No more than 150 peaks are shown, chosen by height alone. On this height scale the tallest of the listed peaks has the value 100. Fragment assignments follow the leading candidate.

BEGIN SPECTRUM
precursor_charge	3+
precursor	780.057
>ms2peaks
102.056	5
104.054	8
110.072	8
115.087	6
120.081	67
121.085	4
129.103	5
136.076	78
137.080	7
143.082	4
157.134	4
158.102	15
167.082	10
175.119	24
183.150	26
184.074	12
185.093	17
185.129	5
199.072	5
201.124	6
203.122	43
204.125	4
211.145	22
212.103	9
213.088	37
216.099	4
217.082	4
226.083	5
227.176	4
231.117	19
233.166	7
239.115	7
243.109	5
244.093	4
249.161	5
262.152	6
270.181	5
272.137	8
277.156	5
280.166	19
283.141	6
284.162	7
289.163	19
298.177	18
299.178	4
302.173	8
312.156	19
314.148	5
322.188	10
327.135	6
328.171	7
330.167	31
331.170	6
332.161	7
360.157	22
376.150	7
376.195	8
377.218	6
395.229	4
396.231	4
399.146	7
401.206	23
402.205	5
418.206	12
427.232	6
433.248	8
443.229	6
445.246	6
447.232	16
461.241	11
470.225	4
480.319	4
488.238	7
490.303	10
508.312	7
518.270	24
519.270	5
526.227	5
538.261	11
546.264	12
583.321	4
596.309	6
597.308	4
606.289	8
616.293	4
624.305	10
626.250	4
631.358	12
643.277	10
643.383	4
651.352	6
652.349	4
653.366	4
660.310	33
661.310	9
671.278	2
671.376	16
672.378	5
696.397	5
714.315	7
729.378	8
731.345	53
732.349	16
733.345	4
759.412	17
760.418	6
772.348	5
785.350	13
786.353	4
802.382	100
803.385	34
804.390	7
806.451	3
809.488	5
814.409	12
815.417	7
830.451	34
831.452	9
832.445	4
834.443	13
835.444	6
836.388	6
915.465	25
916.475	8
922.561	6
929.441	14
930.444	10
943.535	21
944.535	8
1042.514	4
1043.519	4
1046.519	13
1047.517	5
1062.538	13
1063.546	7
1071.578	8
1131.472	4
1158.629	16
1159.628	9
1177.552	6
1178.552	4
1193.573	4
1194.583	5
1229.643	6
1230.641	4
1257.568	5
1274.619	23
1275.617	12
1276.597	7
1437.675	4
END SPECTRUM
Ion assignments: 175.119: y1 +R | 289.163: y2 +N | 418.206: y3 +E | 546.264: y4 +Q | 660.310: y5 +N | 731.345: y6 +A | 802.382: y7 +A | 915.465: y8 +I | 1062.538: y9 +F | 1177.552: y10 +D | 1274.619: y11 +P | 1437.675: y12 +Y | 231.117: b2 +MV | 328.171: b3 +P | 272.137: y2-NH3 | 643.277: y5-NH3 | 714.315: y6-NH3 | 785.350: y7-NH3 | 203.122: a2 | 115.087: internal AA-CO | 143.082: internal AA | 157.134: internal IA-CO | 167.082: internal PS-H2O | 183.150: internal PL-CO | 185.093: internal PS | 185.129: internal IA | 201.124: internal SI | 211.145: internal PL | 213.088: internal PD | 216.099: internal EN-CO | 226.083: internal EN-H2O | 243.109: internal NQ | 244.093: internal EN | 249.161: internal IY-CO | 277.156: internal IY | 280.166: internal LPS-H2O | 298.177: internal LPS | 314.148: internal ANQ | 327.135: internal YY | 360.157: internal PDF | 376.150: internal YPD | 395.229: internal PLPS | 461.241: internal PSIY | 508.312: internal PLPSI | 624.305: internal PSIYY | 671.376: internal PLPSIY | 102.056: E immonium | 104.054: M immonium | 120.081: F immonium | 136.076: Y immonium | 121.085: F immonium iso1 | 137.080: Y immonium iso1 | 204.125: a2 iso1 | 299.178: internal LPS iso1 | 661.310: y5 iso1 | 672.378: internal PLPSIY iso1 | 732.349: y6 iso1 | 786.353: y7-NH3 iso1 | 803.385: y7 iso1 | 804.390: y7 iso2 | 916.475: y8 iso1 | 1063.546: y9 iso1 | 1178.552: y10 iso1 | 1275.617: y11 iso1
Matches: {"MVPLPSIYYPDFIAANQENR": 0.99}
Formula: C107H160N26O31S
Cleavages seen: 14 of 19

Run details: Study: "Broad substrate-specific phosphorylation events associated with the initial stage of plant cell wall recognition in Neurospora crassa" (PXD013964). Species: Neurospora crassa. Sample details: strain: FGSC 2489; genotype: wild type; medium: Vogel's salts, pre-grown on 2% sucrose; treatment: D-xylose; dose: 2 mM; time: 2 minute. Digestion enzyme: trypsin. Mass spectrometer used: Q Exactive.